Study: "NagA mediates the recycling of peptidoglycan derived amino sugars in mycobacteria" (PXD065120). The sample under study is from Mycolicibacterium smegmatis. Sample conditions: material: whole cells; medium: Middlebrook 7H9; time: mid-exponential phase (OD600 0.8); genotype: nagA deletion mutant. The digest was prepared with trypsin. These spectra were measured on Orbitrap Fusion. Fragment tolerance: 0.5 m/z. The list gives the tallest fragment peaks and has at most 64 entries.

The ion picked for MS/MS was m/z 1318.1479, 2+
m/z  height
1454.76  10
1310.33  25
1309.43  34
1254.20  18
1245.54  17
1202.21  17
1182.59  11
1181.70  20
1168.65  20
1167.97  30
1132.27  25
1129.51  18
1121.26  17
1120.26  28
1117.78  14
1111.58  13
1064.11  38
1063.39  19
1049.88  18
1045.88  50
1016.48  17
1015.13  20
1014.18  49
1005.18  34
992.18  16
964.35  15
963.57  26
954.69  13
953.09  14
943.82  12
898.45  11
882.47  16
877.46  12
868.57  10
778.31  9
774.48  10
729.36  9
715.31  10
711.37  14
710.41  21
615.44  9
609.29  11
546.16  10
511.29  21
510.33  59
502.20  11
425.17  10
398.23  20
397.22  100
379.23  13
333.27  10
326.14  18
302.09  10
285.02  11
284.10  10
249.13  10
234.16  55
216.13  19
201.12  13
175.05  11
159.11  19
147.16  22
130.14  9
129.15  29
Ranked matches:
#1 WDEDGEKRIPLDVAEGDTVIYSK: 0.99
PTMs: none
Elemental formula: C116H179N29O41
Mass error: -0.0 ppm
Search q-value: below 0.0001
Organism: Mycolicibacterium smegmatis
Order not shown by the fragments: W1-D2, E3-D4, G5-R8, P10-D12, V13-E15, G16-D17
Peak identities: {"129.15": "y1-H2O", "147.16": "y1", "216.13": "y2-H2O", "234.16": "y2", "284.10": "b2-H2O", "302.09": "b2", "379.23": "y3-H2O", "397.22": "y3", "398.23": "y3 isotope", "510.33": "y4", "511.29": "y4 isotope", "546.16": "b4", "609.29": "y5", "710.41": "y6", "877.46": "b15++", "882.47": "y8", "963.57": "b17++", "1005.18": "b18-H2O++", "1014.18": "b18++", "1016.48": "b8", "1045.88": "y19++", "1111.58": "b9-H2O", "1120.26": "b20++", "1129.51": "b9", "1181.70": "y11", "1182.59": "y11 isotope", "1309.43": "p-H2O++", "1454.76": "b12"}